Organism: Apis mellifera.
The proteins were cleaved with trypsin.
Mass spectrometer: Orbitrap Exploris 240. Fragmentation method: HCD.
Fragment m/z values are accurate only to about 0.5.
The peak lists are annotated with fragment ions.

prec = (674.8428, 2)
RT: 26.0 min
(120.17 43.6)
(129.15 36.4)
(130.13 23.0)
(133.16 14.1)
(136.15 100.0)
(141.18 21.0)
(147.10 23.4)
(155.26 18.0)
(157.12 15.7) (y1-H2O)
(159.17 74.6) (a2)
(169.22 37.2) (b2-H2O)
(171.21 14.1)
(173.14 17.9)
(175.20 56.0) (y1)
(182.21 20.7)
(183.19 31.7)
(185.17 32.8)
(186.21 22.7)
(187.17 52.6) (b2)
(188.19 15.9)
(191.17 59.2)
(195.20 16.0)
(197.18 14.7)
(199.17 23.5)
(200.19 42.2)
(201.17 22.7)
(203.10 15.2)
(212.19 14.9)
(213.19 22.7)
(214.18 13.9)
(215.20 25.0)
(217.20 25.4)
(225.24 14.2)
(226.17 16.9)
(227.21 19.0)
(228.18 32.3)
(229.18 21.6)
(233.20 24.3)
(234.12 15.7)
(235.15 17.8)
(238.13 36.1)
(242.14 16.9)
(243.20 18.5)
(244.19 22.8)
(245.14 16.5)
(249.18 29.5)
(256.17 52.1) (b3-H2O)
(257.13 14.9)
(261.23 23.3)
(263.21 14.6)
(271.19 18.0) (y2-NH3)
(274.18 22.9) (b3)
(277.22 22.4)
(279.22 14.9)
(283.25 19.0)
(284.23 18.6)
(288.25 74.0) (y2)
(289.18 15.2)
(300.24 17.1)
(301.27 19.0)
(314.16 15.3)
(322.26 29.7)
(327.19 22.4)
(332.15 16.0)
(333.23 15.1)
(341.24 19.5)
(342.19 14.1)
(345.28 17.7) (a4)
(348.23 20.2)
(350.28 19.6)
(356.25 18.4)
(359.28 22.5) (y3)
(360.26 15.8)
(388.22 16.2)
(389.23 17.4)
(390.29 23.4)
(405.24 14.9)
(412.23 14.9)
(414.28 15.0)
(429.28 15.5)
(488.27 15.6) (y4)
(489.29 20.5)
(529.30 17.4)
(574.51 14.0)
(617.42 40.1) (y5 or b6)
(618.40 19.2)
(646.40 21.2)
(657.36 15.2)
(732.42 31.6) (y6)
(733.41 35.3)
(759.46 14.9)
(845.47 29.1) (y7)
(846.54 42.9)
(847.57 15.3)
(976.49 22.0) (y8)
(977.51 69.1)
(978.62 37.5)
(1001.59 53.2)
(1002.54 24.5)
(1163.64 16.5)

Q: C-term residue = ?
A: R, that is, arginine.

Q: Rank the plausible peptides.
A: VSSVMIDEEAIR
Confidence in the match: confident

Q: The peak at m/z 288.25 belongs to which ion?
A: The signal at m/z 288.25 is annotated y2: the last 2 residues (IR), charge 1+.